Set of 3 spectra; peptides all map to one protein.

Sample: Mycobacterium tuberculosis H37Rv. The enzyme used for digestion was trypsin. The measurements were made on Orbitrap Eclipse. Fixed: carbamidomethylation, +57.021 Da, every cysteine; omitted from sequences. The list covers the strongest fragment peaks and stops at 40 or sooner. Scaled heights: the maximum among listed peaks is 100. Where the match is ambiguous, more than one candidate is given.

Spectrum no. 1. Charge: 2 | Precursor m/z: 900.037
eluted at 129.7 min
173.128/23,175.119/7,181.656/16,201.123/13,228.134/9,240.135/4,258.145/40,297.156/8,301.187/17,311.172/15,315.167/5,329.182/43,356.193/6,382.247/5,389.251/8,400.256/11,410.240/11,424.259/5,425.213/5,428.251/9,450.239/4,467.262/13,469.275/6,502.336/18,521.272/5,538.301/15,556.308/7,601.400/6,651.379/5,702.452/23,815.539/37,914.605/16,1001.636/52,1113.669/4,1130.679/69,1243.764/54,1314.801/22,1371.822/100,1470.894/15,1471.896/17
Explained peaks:
- a2+, 173.128
- y1+, 175.119
- b2+, 201.123
- int GAV, 228.134
- b3-H2O+, 240.135
- b3+, 258.145
- a4+, 301.187
- b4-H2O+, 311.172
- b4+, 329.182
- y3+, 389.251
- a5+, 400.256
- b5-H2O+, 410.240
- b5+, 428.251
- b6-H2O+, 467.262
- y4+, 502.336
- b7-H2O+, 538.301
- b7+, 556.308
- y5+, 601.400
- b8-H2O+, 651.379
- y6+, 702.452
- y7+, 815.539
- y8+, 914.605
- y9+, 1001.636
- y10+, 1130.679
- y11+, 1243.764
- y12+, 1314.801
- y13+, 1371.822
- y14+, 1470.894
- y14+ iso1, 1471.896
Rank 1: SIGAVGALESVLTVLTLR 0.99

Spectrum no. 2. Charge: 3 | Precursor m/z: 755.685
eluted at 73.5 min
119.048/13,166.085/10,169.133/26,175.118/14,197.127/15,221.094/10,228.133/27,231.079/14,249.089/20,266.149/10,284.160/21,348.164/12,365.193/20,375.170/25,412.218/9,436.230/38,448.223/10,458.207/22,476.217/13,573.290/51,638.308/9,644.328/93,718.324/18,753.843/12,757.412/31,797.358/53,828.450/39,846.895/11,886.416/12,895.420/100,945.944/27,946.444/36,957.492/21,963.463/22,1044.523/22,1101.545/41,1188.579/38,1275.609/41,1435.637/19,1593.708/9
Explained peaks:
- int PV-CO, 169.133
- y1+, 175.118
- int PV, 197.127
- int M[Oxidation]T-CO, 221.094
- b3+, 228.133
- int M[Oxidation]T-H2O, 231.079
- int M[Oxidation]T, 249.089
- int PVS-H2O, 266.149
- int PVS, 284.160
- y2-NH3+, 348.164
- y2+, 365.193
- b4+, 375.170
- b5-CH4SO+, 412.218
- y3+, 436.230
- a5+, 448.223
- b5-H2O+, 458.207
- b5+, 476.217
- y4+, 573.290
- y12++, 638.308
- y5+, 644.328
- y13++, 718.324
- y14++, 753.843
- y6+, 757.412
- y15++, 797.358
- y7+, 828.450
- y16++, 846.895
- y17-H2O++, 886.416
- y17++, 895.420
- y18++, 945.944
- y18++ iso1, 946.444
- y8+, 957.492
- y9+, 1044.523
- y10+, 1101.545
- y11+, 1188.579
- y12+, 1275.609
- y13+, 1435.637
- y15+, 1593.708
Rank 1: AGVM[Oxidation]TPVSACSSGSEAIAHAW[Trp->Kynurenin]R 0.90

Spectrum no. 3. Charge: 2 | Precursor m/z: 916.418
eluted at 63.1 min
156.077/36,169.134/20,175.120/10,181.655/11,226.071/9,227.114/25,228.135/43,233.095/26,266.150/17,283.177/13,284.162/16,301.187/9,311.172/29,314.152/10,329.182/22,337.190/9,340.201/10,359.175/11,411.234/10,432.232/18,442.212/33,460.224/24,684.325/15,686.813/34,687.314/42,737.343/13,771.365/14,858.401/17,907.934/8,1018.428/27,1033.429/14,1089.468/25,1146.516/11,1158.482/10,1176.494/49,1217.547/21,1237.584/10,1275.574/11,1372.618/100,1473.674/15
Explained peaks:
- y1+, 156.077
- y2+, 227.114
- b3+, 228.135
- int MT, 233.095
- int PVS-H2O, 266.150
- int PVS, 284.162
- y3+, 340.201
- b4+, 359.175
- y4+, 411.234
- a5+, 432.232
- b5-H2O+, 442.212
- b5+, 460.224
- y7+, 684.325
- y14++, 686.813
- y14++ iso1, 687.314
- y15++, 737.343
- y8+, 771.365
- y9+, 858.401
- y10+, 1018.428
- y11+, 1089.468
- y12-H2O+, 1158.482
- y12+, 1176.494
- y13+, 1275.574
- y14+, 1372.618
- y15+, 1473.674
Rank 1: AGVMTPVSACSSGSEAIAH 0.99

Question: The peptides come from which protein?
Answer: 3-oxoacyl-[acyl-carrier-protein] synthase 1 (kasA, P9WQD9).

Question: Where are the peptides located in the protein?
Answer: AGVMTPVSACSSGSEAIAH (162-180), AGVMTPVSACSSGSEAIAHAWR (162-183), SIGAVGALESVLTVLTLR (346-363).

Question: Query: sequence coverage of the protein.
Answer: Sequence coverage: 40/416 residues, 10%.